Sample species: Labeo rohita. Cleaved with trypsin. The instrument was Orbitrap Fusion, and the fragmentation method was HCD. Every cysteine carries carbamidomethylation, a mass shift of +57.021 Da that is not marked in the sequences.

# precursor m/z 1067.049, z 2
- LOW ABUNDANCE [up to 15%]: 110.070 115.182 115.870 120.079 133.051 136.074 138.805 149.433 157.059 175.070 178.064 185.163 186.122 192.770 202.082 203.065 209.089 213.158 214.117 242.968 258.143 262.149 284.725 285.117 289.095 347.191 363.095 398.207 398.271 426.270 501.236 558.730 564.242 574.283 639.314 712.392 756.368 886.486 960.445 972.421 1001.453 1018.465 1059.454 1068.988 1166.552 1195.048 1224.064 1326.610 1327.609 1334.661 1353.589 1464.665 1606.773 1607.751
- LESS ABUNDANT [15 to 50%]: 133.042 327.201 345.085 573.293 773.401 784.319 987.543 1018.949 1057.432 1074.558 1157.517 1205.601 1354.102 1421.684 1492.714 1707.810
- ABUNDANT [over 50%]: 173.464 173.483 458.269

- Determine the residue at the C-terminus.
  Arginine (R)

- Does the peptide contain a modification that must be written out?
  No modifications to list.

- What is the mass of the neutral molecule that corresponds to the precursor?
  From (m/z − 1.00728) × 2 we get 2132.083 Da.

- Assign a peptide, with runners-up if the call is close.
  LVNVTNASEMSTLTVDPVSR - 99%

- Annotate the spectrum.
  a2+ 185.163, b2+ 213.158, y2+ 262.149, b3+ 327.201, a4+ 398.271, b4+ 426.270, y4+ 458.269, y5+ 573.293, b7+ 712.392, y7+ 773.401, y8+ 886.486, y9+ 987.543, y10+ 1074.558, y11+ 1205.601, y12+ 1334.661, y13+ 1421.684, y14+ 1492.714, y15+ 1606.773, y16+ 1707.810

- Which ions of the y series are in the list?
  y2, y4, y5, y7, y8, y9, y10, y11, y12, y13, y14, y15 and y16.